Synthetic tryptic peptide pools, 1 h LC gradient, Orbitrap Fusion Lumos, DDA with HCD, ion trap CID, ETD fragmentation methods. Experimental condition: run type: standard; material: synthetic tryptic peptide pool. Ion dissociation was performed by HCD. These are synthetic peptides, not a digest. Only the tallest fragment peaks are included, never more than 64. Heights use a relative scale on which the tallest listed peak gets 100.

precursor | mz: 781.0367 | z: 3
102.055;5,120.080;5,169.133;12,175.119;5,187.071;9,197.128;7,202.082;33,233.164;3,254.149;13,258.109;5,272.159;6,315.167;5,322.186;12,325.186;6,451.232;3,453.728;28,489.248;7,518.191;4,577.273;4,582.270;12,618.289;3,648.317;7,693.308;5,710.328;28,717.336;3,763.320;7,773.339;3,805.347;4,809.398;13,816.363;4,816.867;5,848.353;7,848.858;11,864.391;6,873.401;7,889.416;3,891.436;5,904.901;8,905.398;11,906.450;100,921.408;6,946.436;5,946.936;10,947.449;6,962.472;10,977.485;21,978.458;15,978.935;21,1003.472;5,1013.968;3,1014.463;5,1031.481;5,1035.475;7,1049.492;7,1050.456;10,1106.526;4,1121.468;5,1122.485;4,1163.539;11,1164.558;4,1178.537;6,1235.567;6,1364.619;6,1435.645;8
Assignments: y_1 175.119; y_2 322.186; y_3 451.232; y_4 582.270; y_5 710.328; y_6 809.398; y_7 906.450; y_7++ 453.728; y_8 977.485; y_8++ 489.248; y_9 1106.526; y_10 1163.539; y_18++ 1013.968; b_2 202.082; b_3 315.167; b_8 891.436; b_9 962.472; b_10 1049.492; b_11 1178.537; b_12 1235.567; b_12++ 618.289; b_13 1364.619; b_14 1435.645; y_5-NH3 693.308; y_7-NH3 889.416; b_10-H2O 1031.481; internal-PV-CO 169.133; internal-DA 187.071; internal-PV 197.128; internal-GEA 258.109; internal-NLP 325.186; internal-PVHQD 577.273; internal-PVHQDA 648.317; Imm-E 102.055; Imm-F 120.080; y_18++ M+1 1014.463; y_10 M+1 1164.558
Possible identities:
* SNLPVHQDASEGEAPVQMEFR: 99%
PTMs: none; Chemical formula: C99H153N29O35S; Error: +3.3 ppm; Share of listed intensity explained: 68%; Bonds covered: 15 of 20; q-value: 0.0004; Precursor neutral mass: 2340.088 Da; Residues whose order the peaks leave open: S1-N2, P4-D8